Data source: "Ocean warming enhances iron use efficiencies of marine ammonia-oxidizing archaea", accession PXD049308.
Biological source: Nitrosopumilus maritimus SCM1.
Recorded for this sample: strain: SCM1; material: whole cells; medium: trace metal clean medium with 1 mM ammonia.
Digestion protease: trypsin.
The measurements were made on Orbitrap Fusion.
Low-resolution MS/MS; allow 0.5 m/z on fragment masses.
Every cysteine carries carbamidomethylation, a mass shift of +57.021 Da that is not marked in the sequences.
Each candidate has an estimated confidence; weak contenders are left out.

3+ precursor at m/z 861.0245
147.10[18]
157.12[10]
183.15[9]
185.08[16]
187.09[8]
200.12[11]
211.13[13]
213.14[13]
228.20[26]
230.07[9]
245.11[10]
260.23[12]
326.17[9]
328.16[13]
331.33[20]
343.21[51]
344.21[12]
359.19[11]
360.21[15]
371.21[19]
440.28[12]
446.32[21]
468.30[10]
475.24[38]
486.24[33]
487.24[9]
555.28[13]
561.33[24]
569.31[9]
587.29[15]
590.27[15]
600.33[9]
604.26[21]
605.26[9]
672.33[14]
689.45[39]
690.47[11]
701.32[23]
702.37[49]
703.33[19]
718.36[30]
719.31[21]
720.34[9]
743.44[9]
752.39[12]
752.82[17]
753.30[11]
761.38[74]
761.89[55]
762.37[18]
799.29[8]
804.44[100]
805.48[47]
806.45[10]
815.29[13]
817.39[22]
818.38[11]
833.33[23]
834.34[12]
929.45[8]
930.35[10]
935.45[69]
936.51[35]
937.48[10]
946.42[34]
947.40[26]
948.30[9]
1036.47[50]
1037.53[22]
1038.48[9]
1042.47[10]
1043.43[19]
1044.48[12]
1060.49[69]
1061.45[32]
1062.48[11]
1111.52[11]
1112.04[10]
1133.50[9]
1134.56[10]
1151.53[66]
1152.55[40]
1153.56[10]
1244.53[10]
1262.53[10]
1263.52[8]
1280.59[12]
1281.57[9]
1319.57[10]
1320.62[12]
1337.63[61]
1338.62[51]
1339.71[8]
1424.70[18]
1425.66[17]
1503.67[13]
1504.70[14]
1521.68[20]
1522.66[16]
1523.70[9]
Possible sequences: {"INDPDFDENPSGEDTMDQDDALK": "near certain"}
Formula: C105H157N27O47S
Theoretical neutral mass: 2580.0446 Da
Error: +2.7 ppm
Intensity explained: 65%
Cleavages seen: 21 of 22
Protein: Uncharacterized protein (Nmar_1201, A9A5U2)
Protein's organism: Nitrosopumilus maritimus
Observed mass: 2580.052 Da
Peak labels: y7 at 804.44 | y14(2+) at 761.38 | y8 at 935.45 | b9 at 1060.49 | y10 at 1151.53 | y12 at 1337.63 | y12 13C at 1338.62 | b3 at 343.21 | y9 at 1036.47 | b6 at 702.37 | y7 13C at 805.48 | y10 13C at 1152.55 | y6 at 689.45 | y8 13C at 936.51 | b8 at 946.42 | b9 13C at 1061.45 | b8 13C at 947.40 | b2 at 228.20 | y5 at 561.33 | b7 at 817.39 | y9 13C at 1037.53 | y4 at 446.32 | y3 at 331.33 | y14 at 1521.68 | b6 13C at 703.33 | b9-NH3 at 1043.43 | y1 at 147.10 | y13 at 1424.70 | y13 13C at 1425.66 | y14 13C at 1522.66 | y6-NH3 at 672.33 | y14-NH3 at 1504.70 | b2-NH3 at 211.13 | b5 at 555.28 | y12-NH3 at 1320.62 | b9-NH3 13C at 1044.48 | y11 at 1280.59 | y2 at 260.23 | b4 at 440.28 | y6 13C at 690.47 | a2 at 200.12 | y8(2+) at 468.30 | b9-H2O at 1042.47 | y10-NH3 at 1134.56 | b11 at 1244.53 | y10-H2O at 1133.50 | y11 13C at 1281.57 | b3-NH3 at 326.17 | b8-NH3 at 929.45